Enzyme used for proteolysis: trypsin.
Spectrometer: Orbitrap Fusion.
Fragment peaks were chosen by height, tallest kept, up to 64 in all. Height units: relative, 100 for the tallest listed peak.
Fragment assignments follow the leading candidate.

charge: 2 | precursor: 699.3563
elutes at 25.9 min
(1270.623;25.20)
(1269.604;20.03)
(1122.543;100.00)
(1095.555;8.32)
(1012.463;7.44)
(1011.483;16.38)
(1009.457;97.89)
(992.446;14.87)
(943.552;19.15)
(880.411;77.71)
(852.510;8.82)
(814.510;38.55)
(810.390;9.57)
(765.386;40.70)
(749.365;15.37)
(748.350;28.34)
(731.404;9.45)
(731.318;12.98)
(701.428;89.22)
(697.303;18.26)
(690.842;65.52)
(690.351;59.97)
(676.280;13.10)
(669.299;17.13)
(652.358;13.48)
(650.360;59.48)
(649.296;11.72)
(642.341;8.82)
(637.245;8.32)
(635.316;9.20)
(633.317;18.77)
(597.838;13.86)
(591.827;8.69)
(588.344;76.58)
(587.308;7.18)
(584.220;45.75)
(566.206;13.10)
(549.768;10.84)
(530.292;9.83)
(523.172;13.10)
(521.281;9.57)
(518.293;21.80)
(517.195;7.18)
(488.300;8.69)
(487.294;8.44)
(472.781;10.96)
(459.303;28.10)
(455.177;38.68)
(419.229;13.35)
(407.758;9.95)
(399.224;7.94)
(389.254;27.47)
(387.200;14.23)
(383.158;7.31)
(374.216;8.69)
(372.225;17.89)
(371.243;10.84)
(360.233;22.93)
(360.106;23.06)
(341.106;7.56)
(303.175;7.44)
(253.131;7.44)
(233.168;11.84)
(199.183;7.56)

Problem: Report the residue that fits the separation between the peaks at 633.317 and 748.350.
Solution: Delta = 115.033; match: aspartate (D) (residue mass 115.027).

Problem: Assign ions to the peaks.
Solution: 303.175 is y3, 374.216 is y4, 487.294 is y5, 650.360 is y6, 765.386 is y7, 880.411 is y8, 1009.457 is y9, 1122.543 is y10, 1269.604 is y11, 635.316 is y11++, 389.254 is b3, 518.293 is b4, 633.317 is b5, 748.350 is b6, 992.446 is y9-NH3, 371.243 is b3-H2O, 372.225 is b3-NH3, 731.318 is b6-NH3, 690.351 is prec-H2O++, 690.842 is prec-NH3++, 419.229 is int(YLAA)

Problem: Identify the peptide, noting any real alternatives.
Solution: KFIEDDYLAAGR
Probability: 99%
Other candidates: none in contention